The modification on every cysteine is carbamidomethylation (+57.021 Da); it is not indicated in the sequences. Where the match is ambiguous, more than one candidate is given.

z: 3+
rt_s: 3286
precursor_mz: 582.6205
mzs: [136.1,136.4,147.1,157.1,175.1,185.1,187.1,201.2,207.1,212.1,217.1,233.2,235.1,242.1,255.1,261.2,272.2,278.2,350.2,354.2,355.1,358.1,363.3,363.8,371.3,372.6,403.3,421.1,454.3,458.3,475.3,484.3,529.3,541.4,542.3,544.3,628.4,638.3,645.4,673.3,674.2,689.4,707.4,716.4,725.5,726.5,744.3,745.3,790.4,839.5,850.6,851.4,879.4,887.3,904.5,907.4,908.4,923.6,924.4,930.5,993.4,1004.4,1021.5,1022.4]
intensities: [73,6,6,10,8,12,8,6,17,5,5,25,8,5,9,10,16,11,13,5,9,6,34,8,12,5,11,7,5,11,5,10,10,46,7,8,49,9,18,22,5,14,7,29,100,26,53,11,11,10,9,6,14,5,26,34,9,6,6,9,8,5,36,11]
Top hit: SNRGEEAYNPSGIVPR
Match confidence: 99%
Modified residues: none
Molecular formula: C73H116N24O26
Error: -5.5 ppm
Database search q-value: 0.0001
From protein: Delta-aminolevulinic acid dehydratase (AB1Y20_021214, A0AB34JJ04)
Protein positions: 149-164
Observed mass: 1744.840 Da
Fragment matches:
136.1: imm. Y
157.1: y1-H2O
175.1: y1
185.1: b2-NH3
255.1: y2-NH3
272.2: y2
354.2: y3-NH3
358.1: b3
363.3: y7^2
371.3: y3
454.3: b8^2
484.3: y4
541.4: y5
542.3: y5 M+1
544.3: b5
628.4: y6
673.3: b6
674.2: b6 M+1
707.4: y7-H2O
716.4: a7
725.5: y7
726.5: y7 M+1
744.3: b7
745.3: b7 M+1
839.5: y8
907.4: b8
908.4: b8 M+1
1004.4: b9-NH3
1021.5: b9
1022.4: b9 M+1

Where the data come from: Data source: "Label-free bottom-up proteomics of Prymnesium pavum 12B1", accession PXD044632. The sample was taken from Prymnesium parvum. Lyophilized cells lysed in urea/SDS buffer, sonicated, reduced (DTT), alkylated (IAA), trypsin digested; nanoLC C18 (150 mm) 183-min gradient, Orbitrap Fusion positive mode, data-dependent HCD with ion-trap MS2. Sample conditions: strain: 12B1; material: lyophilized cell pellet; extract: tryptic peptides (urea/SDS lysate). Proteolysis was carried out with trypsin. Fragmentation by HCD; spectra measured on Orbitrap Fusion. Fragment tolerance: 0.5 m/z.